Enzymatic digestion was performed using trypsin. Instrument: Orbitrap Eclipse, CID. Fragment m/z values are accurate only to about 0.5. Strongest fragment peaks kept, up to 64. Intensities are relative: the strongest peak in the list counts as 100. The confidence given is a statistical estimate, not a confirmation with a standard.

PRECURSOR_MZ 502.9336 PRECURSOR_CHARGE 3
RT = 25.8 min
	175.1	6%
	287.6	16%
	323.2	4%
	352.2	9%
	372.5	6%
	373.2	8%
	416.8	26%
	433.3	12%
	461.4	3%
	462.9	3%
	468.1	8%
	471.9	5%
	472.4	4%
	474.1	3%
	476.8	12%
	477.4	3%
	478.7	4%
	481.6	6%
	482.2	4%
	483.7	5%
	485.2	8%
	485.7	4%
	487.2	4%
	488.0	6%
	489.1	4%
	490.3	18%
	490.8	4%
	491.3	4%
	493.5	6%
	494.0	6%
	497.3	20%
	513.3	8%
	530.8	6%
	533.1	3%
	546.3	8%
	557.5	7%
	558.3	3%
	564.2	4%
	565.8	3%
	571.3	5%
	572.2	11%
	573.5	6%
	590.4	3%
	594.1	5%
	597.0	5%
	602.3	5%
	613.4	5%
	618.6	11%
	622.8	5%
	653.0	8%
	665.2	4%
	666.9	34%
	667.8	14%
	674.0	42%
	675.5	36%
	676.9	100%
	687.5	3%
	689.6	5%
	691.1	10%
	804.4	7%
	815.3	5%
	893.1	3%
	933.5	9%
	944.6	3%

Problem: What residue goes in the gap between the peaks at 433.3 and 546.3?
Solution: Taking the difference yields 113.0, in agreement with leucine or isoleucine (L/I), residue mass 113.1.

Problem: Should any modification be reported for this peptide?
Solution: Yes, record a TMTpro tag on the N-terminus.

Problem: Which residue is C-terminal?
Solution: R = arginine.

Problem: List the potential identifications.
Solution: [+304.2071]-QIEEENRER - near certain

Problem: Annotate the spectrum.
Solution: y1 175.1, y4²⁺ 287.6, y5²⁺ 352.2, y6²⁺ 416.8, b1 433.3, parent-H2O³⁺ 497.3, b2 546.3, b7²⁺ 602.3, b8²⁺ 666.9, b3 675.5, b4 804.4, b5 933.5

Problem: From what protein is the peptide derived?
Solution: Paired amphipathic helix protein Sin3a (Sin3a, Q60520), residues 917 to 925.

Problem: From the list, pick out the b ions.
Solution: b1, b2, b3, b4, b5, b7 and b8.